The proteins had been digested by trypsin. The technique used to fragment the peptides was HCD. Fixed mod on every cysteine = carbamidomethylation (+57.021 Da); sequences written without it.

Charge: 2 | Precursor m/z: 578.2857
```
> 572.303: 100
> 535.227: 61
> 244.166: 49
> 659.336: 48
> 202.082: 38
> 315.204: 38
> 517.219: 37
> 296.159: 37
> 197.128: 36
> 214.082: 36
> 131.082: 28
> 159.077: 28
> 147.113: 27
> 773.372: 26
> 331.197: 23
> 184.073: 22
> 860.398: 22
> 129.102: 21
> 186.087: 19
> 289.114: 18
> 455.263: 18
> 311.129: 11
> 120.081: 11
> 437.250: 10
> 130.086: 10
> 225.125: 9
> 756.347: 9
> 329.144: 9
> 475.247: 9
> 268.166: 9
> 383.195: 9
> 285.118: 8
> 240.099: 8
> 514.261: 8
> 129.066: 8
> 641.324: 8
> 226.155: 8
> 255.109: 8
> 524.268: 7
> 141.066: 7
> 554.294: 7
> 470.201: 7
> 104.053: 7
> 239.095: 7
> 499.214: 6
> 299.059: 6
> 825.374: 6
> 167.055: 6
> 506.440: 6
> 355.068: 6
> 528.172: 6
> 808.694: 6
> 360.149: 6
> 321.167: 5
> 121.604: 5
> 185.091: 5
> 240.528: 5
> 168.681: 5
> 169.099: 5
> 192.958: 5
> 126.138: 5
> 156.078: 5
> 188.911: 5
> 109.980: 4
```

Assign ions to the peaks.
y(1) +K (147.113), y(2) +P (244.166), y(3) +S (331.197), y(5) +GS (475.247), y(6) +P (572.303), y(7) +S (659.336), y(8) +N (773.372), y(9) +S (860.398), b(2) +(pyro)-QI (225.125), b(3) +A (296.159), b(4) +S (383.195), b(9) (825.374), y(1)-H2O (129.102), y(1)-NH3 (130.086), y(2)-H2O (226.155), y(6)-H2O (554.294), y(7)-H2O (641.324), y(7)-H2O++ (321.167), y(8)-NH3 (756.347), y(11)-NH3++ (514.261), a(2) (197.128), a(3) (268.166), internal-AS-CO (131.082), internal-AS-H2O (141.066), internal-AS (159.077), internal-SN-H2O (184.073), internal-SP (185.091), internal-SN (202.082), internal-SNS (289.114), internal-SPGS (329.144), internal-ASNS (360.149)

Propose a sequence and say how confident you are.
(pyro)-QIASNSPGSSPK (99%)